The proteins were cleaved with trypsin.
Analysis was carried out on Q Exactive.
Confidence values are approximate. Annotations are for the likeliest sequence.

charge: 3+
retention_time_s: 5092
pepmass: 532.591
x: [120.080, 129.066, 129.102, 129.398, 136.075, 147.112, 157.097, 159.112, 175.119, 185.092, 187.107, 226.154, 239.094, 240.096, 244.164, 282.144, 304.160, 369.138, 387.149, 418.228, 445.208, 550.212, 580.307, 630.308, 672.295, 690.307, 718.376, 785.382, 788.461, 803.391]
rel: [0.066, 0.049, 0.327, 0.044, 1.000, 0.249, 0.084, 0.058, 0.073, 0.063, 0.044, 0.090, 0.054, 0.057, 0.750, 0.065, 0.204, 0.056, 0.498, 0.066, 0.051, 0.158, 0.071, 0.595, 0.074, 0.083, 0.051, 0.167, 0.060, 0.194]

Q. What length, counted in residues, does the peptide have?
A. 15 amino acid residues.

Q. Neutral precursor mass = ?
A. 1594.751 Da, from (m/z − 1.00728) × 3.

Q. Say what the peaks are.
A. 147.11 [y_1], 244.16 [y_2], 630.31 [y_6], 185.09 [b_2], 282.14 [b_3], 690.31 [b_7], 803.39 [b_8], 129.10 [y_1-H2O], 226.15 [y_2-H2O], 672.30 [b_7-H2O], 785.38 [b_8-H2O], 157.10 [a_2], 387.15 [internal-PSSD], 445.21 [internal-PPSY], 136.08 [Y immonium]

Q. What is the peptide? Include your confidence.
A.
* SPPSYSALYPSSDPK	0.99

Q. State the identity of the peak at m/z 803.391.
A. The annotation at m/z 803.391 is b_8, which stands for the first 8 residues (SPPSYSAL), charge 1+.